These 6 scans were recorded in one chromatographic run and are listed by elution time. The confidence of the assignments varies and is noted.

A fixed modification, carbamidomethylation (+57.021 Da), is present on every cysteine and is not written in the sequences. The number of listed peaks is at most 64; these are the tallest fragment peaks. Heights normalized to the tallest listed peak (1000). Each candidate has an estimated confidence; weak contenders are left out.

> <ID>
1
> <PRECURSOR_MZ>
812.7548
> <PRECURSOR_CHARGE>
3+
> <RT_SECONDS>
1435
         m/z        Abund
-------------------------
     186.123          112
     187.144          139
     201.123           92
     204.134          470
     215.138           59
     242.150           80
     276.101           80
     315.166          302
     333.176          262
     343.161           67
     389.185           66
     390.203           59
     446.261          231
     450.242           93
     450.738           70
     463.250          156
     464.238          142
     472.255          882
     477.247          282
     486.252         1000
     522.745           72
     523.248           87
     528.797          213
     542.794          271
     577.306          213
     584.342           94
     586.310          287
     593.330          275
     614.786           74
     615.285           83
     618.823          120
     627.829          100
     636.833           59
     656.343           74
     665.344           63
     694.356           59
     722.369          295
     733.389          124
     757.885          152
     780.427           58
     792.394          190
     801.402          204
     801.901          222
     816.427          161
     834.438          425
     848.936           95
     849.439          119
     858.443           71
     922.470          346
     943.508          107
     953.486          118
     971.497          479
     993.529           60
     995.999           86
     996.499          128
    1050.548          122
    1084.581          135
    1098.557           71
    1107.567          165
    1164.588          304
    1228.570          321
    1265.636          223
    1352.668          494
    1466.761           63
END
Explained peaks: no assignments
Peptide call: unknown

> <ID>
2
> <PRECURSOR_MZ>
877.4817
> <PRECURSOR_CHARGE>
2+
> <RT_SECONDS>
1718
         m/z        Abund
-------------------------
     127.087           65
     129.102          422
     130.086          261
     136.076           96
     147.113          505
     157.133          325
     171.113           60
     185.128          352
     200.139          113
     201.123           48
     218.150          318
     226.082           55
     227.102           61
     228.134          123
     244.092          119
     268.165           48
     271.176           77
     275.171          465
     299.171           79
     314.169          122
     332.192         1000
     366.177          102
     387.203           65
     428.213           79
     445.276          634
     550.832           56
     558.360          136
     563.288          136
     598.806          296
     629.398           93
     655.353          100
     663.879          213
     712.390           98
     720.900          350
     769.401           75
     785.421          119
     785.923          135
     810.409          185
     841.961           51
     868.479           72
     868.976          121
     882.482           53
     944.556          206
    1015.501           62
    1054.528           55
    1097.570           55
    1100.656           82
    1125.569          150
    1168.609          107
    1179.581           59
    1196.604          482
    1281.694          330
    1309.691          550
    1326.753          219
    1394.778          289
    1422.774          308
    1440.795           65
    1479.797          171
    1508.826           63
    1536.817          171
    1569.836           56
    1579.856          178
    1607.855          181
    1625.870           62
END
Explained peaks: 147.11 [y1 +K] | 218.15 [y2 +A] | 275.17 [y3 +G] | 332.19 [y4 +G] | 445.28 [y5 +L] | 558.36 [y6 +I] | 629.40 [y7 +A] | 944.56 [y10 +PFA] | 1100.66 [y11 +R] | 550.83 [y11^2+] | 1326.75 [y13 +PE] | 663.88 [y13^2+] | 1440.80 [y14 +N] | 720.90 [y14^2+] | 1569.84 [y15 +E] | 785.42 [y15^2+] | 841.96 [y16^2+ +L] | 185.13 [b2 +AL] | 314.17 [b3 +E] | 428.21 [b4 +N] | 810.41 [b7 +PER] | 1054.53 [b9 +PF] | 1125.57 [b10 +A] | 563.29 [b10^2+] | 1196.60 [b11 +A] | 598.81 [b11^2+] | 1309.69 [b12 +I] | 655.35 [b12^2+] | 1422.77 [b13 +L] | 1479.80 [b14 +G] | 1536.82 [b15 +G] | 1607.86 [b16 +A] | 129.10 [y1-18] | 130.09 [y1-17] | 200.14 [y2-18] | 201.12 [y2-17] | 712.39 [y14-17^2+] | 1179.58 [b11-17] | 157.13 [a2] | 1097.57 [a10] | 1168.61 [a11] | 1281.69 [a12] | 1394.78 [a13] | 1508.83 [a15] | 1579.86 [a16] | 868.48 [prec-18^2+] | 868.98 [prec-17^2+] | 171.11 [internal-LG] | 226.08 [internal-EN-18] | 227.10 [internal-PE] | 228.13 [internal-LGG] | 244.09 [internal-EN] | 299.17 [internal-LGGA] | 387.20 [internal-PFAA] | 785.92 [y15^2+ iso1]
Peptide call: ALENPERPFAAILGGAK, 75%

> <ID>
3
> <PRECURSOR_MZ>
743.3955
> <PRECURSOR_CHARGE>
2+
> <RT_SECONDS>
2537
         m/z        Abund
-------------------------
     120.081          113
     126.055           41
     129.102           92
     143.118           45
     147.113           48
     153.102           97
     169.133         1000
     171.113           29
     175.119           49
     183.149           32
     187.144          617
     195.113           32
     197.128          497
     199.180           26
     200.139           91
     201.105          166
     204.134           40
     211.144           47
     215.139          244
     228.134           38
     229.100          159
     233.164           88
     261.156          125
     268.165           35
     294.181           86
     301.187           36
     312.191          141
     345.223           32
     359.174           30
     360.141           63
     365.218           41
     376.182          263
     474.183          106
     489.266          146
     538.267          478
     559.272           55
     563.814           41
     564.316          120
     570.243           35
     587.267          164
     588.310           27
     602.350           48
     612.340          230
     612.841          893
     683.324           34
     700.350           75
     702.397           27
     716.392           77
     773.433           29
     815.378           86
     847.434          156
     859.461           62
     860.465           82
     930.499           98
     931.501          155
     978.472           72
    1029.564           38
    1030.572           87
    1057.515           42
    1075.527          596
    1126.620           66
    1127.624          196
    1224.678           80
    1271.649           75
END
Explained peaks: 147.11 [y1 +K] | 204.13 [y2 +G] | 261.16 [y3 +G] | 376.18 [y4 +N(deam)] | 489.27 [y5 +I] | 602.35 [y6 +I] | 716.39 [y7 +N] | 847.43 [y8 +M] | 978.47 [y9 +M] | 1075.53 [y10 +P] | 538.27 [y10^2+] | 1271.65 [y12 +PV] | 215.14 [b2 +TL] | 312.19 [b3 +P] | 129.10 [y1-18] | 197.13 [b2-18] | 294.18 [b3-18] | 187.14 [a2] | 183.15 [internal-LP-28] | 200.14 [internal-NI-28] | 201.11 [internal-PM-28] | 211.14 [internal-LP] | 228.13 [internal-NI] | 229.10 [internal-PM] | 359.17 [internal-MNI] | 360.14 [internal-PMM] | 474.18 [internal-PMMN] | 587.27 [internal-PMMNI] | 700.35 [internal-PMMNII]
Peptide call: TLPVPMMNIIN(deam)GGK, 99%

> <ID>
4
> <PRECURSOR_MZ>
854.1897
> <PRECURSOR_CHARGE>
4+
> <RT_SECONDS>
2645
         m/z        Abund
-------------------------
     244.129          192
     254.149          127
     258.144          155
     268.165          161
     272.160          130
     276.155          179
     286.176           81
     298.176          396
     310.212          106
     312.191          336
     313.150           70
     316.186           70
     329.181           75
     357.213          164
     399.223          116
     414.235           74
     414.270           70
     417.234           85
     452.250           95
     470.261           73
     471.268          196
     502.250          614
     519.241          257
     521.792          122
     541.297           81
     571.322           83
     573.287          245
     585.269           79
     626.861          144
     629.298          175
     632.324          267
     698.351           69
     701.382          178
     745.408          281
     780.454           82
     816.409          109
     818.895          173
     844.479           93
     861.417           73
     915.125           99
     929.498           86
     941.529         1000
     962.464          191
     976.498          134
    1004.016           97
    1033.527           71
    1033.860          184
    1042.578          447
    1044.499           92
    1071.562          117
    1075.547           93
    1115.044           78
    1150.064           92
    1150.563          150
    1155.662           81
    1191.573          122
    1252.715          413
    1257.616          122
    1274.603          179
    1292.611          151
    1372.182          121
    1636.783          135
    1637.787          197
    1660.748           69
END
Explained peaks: 276.16 [y2 +EK] | 502.25 [y4 +PE] | 573.29 [y5 +A] | 701.38 [y6 +K] | 816.41 [y7 +D] | 929.50 [y8 +I] | 1636.78 [y14] | 818.90 [y14^2+] | 1150.06 [y21^2+] | 1033.53 [y29^3+] | 316.19 [b3 +TTL] | 417.23 [b4 +T] | 258.14 [y2-18] | 298.18 [b3-18] | 399.22 [b4-18] | 470.26 [b5-18] | 541.30 [b6-18] | 244.13 [internal-TAA] | 268.17 [internal-LTA-18] | 286.18 [internal-LTA] | 357.21 [internal-IDK] | 414.24 [internal-AITQ] | 1033.86 [y29^3+ iso1] | 1150.56 [y21^2+ iso1] | 1637.79 [y14 iso1]
Peptide call: TTLTAAITQTLAAEGLAKPQGYFDIDKAPEEK with a sodium ion in place of a proton (+21.982 Da); the site is not settled, 40%

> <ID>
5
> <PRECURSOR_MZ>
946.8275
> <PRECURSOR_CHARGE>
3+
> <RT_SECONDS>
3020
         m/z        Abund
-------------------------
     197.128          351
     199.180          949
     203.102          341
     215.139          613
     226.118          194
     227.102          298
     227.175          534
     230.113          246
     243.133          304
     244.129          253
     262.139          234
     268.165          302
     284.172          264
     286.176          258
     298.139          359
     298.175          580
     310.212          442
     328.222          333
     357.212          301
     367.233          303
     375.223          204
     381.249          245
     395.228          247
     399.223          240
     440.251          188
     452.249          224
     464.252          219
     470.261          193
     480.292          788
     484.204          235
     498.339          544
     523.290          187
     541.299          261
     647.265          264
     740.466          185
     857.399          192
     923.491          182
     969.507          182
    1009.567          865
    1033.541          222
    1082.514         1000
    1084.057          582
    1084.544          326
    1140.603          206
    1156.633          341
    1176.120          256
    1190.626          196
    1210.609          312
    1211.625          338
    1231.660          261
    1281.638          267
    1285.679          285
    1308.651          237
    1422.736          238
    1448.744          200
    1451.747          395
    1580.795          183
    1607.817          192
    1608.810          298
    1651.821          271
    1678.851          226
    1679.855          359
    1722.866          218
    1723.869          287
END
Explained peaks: 262.14 [y2 +DK] | 375.22 [y3 +I] | 857.40 [y7] | 1082.51 [y9 +PQ] | 1210.61 [y10 +K] | 1281.64 [y11 +A] | 1451.75 [y13 +GL] | 1580.80 [y14 +E] | 1651.82 [y15 +A] | 1722.87 [y16 +A] | 1084.06 [y20^2+] | 1140.60 [y21^2+ +I] | 1176.12 [y22^2+ +A] | 1211.63 [y23^2+ +A] | 203.10 [b2 +TT] | 244.13 [y2-18] | 357.21 [y3-18] | 298.18 [b3-18] | 399.22 [b4-18] | 470.26 [b5-18] | 541.30 [b6-18] | 268.17 [internal-LTA-18] | 286.18 [internal-LTA] | 1723.87 [y16 iso1]
Peptide call: TTLTAAITQ(deam)TLAAEGLAKPQGYFDIDK, 90%

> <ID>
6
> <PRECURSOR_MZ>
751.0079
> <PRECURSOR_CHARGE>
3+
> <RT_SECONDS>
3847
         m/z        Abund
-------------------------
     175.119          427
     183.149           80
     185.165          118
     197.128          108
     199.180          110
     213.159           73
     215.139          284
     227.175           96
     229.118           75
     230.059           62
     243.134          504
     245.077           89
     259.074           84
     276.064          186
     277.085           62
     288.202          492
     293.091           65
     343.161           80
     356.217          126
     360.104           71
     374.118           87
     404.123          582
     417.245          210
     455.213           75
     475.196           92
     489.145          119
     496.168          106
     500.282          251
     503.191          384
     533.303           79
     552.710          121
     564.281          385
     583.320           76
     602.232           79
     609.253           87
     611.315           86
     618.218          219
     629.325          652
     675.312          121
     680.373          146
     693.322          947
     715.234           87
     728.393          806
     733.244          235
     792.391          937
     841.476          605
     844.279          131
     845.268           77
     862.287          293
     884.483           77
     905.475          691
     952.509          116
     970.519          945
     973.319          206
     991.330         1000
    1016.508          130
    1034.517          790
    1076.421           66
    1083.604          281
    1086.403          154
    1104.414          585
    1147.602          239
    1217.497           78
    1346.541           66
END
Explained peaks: 175.12 [y1 +R] | 417.25 [y3 +E(me)V] | 564.28 [y4 +M(ox)] | 693.32 [y5 +E] | 792.39 [y6 +V] | 905.48 [y7 +L] | 1034.52 [y8 +E] | 1147.60 [y9 +I] | 276.06 [b2 +CD] | 404.12 [b3 +Q] | 503.19 [b4 +V] | 618.22 [b5 +D] | 733.24 [b6 +D] | 862.29 [b7 +E] | 991.33 [b8 +E] | 1104.41 [b9 +L] | 1217.50 [b10 +I] | 1346.54 [b11 +E] | 500.28 [y4-64] | 629.33 [y5-64] | 675.31 [y5-18] | 728.39 [y6-64] | 841.48 [y7-64] | 970.52 [y8-64] | 1016.51 [y8-18] | 1083.60 [y9-64] | 715.23 [b6-18] | 844.28 [b7-18] | 845.27 [b7-17] | 973.32 [b8-18] | 1086.40 [b9-18] | 475.20 [a4] | 1076.42 [a9] | 185.17 [internal-LV-28] | 199.18 [internal-LI-28] | 213.16 [internal-LV] | 215.14 [internal-EL-28] | 227.18 [internal-LI] | 229.12 [internal-VE] | 243.13 [internal-EL] | 245.08 [internal-DE] | 259.07 [internal-EM(ox)-18] | 277.09 [internal-EM(ox)] | 343.16 [internal-DQV] | 356.22 [internal-ELI] | 360.10 [internal-DDE] | 374.12 [internal-DEE] | 489.15 [internal-DDEE]
Peptide call: CDQVDDEELIELVEM(ox)E(me)VR, 85%

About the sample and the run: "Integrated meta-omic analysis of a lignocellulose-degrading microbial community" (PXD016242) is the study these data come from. Sample conditions: organism: SEM1b microbial consortium (Ruminiclostridium thermocellum, Coprothermobacter proteolyticus, Methanothermobacter thermautotrophicus and others); material: cells from culture; medium: spruce cellulose medium; time: 13 h. The sample was digested using trypsin. Spectra were acquired by HCD fragmentation; the instrument was Q Exactive.